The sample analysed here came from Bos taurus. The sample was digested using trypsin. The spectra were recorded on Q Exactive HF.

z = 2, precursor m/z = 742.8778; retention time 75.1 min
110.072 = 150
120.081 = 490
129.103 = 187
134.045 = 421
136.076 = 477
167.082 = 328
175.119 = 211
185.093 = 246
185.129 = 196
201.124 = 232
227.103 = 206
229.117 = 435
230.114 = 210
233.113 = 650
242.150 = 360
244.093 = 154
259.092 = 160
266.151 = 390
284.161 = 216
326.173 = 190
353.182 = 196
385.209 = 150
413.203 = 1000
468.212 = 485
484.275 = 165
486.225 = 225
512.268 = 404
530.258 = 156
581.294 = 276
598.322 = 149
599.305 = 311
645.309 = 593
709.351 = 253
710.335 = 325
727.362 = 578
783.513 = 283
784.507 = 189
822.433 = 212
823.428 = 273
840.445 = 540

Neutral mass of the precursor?
1483.741 Da, where the mass equals 2 times (m/z − 1.00728).

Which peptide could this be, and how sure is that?
QIQDLEIPSVEVD (0.99)

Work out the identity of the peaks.
mz,ion
413.203,internal-PSVE
233.113,y2
645.309,y6
727.362,b6
840.445,b7
468.212,b4-NH3
229.117,internal-DL
134.045,y1
512.268,internal-PSVEV
266.151,internal-PSV-H2O
242.150,b2
167.082,internal-PS-H2O
710.335,b6-NH3
581.294,b5-NH3
823.428,b7-NH3
709.351,b6-H2O
185.093,internal-PS
201.124,internal-DL-CO
284.161,internal-PSV
822.433,b7-H2O
353.182,b3-NH3
244.093,internal-QD
598.322,b5

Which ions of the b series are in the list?
b2, b5, b6 and b7.

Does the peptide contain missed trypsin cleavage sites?
No, none.

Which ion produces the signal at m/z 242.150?
At m/z 242.150 the ion is b2, which denotes the first 2 residues (QI), charge 1+.

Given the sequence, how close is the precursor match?
The expected m/z is 742.8776, making the error +0.3 ppm.